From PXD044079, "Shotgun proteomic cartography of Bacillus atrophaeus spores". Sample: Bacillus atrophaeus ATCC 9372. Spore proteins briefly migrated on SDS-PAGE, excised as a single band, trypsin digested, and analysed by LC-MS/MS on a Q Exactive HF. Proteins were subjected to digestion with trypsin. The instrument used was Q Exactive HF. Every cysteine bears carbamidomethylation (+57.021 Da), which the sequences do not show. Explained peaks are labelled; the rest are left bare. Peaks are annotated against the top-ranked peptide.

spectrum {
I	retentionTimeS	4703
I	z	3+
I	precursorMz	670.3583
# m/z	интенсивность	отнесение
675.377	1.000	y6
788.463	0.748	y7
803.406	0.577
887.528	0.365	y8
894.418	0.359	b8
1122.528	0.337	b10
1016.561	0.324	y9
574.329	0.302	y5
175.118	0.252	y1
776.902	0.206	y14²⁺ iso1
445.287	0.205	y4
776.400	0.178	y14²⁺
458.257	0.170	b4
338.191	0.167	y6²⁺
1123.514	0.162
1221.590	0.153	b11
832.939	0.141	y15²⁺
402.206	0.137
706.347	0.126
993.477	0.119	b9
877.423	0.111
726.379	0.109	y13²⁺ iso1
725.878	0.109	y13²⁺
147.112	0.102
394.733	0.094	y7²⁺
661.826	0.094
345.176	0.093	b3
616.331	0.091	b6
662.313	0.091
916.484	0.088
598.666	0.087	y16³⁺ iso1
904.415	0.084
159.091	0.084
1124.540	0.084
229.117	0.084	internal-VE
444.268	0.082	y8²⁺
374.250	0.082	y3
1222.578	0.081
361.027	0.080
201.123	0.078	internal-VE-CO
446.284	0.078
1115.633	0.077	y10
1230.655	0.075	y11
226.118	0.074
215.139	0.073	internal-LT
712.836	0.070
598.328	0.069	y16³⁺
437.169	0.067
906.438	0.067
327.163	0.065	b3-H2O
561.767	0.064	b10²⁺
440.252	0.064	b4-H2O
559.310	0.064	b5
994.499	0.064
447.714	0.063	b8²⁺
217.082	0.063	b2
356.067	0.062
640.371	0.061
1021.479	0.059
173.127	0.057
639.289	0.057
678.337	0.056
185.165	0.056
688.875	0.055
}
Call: TDKLTGYDVEVITEAAKR (prob. 99%)
Modifications: none
Formula: C87H145N23O31
Calculated monoisotopic mass: 2008.0477 Da
Matched intensity: 70%
Cleavages seen: 15 of 17
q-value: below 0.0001
Protein's organism: Bacillus atrophaeus
Residues whose order the peaks leave open: T1-D2, A16-K17